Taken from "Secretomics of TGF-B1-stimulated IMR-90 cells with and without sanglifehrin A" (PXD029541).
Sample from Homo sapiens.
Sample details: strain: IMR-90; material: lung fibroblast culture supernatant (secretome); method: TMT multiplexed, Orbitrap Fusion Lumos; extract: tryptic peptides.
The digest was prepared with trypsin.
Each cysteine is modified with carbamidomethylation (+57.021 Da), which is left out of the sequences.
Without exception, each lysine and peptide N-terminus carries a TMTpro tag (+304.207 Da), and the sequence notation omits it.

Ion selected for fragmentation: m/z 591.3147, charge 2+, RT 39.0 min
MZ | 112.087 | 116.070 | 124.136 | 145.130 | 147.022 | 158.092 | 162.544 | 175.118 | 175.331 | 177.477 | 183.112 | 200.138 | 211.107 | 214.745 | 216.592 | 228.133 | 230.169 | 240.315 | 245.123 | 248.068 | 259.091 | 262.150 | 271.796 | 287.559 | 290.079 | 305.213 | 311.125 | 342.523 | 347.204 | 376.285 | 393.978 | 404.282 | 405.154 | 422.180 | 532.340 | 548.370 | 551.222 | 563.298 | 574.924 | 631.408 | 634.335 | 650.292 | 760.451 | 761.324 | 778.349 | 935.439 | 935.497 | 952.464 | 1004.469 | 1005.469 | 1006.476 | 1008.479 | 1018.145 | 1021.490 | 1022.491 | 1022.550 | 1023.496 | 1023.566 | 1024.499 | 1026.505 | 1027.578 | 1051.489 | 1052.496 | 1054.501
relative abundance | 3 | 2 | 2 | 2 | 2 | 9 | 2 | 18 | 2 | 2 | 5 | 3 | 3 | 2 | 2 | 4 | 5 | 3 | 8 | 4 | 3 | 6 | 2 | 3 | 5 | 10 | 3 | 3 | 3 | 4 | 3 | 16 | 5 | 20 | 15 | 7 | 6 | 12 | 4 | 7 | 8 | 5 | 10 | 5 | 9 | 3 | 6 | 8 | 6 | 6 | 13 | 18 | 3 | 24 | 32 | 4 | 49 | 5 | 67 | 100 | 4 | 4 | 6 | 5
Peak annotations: 112.09 (R-NH3 immonium), 158.09 (y1-NH3), 175.12 (y1), 245.12 (y2-NH3), 262.15 (y2), 305.21 (cleaved tag), 376.29 (a1), 404.28 (b1), 405.15 (y3-NH3), 422.18 (y3), 532.34 (b2), 551.22 (y4), 631.41 (b3), 650.29 (y5), 760.45 (b4), 761.32 (y6-NH3), 778.35 (y6)
Sequence: VQVECSR (99%)
Modifications: only the fixed ones
Bonds covered: 6 of 6
Protein: Collagen alpha-1(XII) chain (COL12A1, Q99715)
Position in protein: 427-433
Order not shown by the fragments: none